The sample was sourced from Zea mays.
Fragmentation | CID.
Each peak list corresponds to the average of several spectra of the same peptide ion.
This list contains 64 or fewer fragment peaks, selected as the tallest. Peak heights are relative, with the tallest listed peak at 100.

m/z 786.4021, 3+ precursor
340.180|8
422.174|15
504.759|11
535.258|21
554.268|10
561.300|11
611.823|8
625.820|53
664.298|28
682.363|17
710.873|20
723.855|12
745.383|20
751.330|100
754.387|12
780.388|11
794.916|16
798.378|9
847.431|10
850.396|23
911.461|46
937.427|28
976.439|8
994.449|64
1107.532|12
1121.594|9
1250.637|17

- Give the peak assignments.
  751.330  y6
994.449  y9
625.820  b11^2+
911.461  b8
937.427  y8
664.298  y5
850.396  y7
535.258  y4
745.383  b14-H2O^2+
710.873  b13^2+
682.363  b12^2+
1250.637  b11
794.916  b15-H2O^2+
422.174  y3
754.387  b14^2+
1107.532  y10
723.855  y13^2+
504.759  b9^2+
561.300  b10^2+
554.268  y10^2+
847.431  b16^2+
798.378  b7
1121.594  b10
340.180  PLE internal
976.439  y9-H2O

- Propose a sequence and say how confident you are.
  TGNFIHQLPLEIGSVSEISC[+57.0215]R [almost certain, 99%]